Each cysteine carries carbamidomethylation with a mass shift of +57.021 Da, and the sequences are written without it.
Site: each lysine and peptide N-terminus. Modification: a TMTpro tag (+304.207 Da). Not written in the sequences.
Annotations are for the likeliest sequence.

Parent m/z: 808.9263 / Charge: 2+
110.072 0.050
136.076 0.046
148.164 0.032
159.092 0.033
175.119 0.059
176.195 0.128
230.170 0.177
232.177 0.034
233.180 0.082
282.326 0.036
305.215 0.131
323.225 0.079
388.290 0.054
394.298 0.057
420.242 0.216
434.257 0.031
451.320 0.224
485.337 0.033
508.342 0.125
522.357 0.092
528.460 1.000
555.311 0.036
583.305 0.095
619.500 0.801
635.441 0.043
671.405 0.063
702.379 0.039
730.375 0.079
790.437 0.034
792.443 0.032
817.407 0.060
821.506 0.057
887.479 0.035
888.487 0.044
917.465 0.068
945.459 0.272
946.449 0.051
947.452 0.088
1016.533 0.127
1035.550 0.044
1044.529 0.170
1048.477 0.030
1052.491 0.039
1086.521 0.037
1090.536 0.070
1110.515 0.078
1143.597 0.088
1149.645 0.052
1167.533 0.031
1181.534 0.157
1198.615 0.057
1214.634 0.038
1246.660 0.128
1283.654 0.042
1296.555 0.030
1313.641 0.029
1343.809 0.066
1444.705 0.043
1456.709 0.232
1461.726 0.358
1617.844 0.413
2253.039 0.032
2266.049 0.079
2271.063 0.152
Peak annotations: 136.076 is imm. Y | 305.215 is cleaved tag | 420.242 is b1 | 451.320 is y1 | 508.342 is y2 | 555.311 is a2 | 583.305 is b2 | 671.405 is y3 | 702.379 is a3 | 730.375 is b3 | 817.407 is b4 | 887.479 is y5 | 946.449 is b5 | 1016.533 is y6-H2O
Potential peptides:
1. DYFSEYGK (99%)
Molecular formula: C63[13C]14H111N11[15N]4O22
Monoisotopic mass: 1615.8379 Da
Error: +0.1 ppm
Explained intensity: 18%
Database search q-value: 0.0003

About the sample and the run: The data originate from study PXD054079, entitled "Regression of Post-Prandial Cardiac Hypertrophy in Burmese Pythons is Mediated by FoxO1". The sample comes from Python bivittatus. Sample conditions: material: heart ventricle tissue; mixed: pooled feeding timepoints (TMT multiplex). Proteins were subjected to digestion with trypsin. Which instrument? Q Exactive HF-X. Charge deconvolution was applied to those fragments whose charge was readable.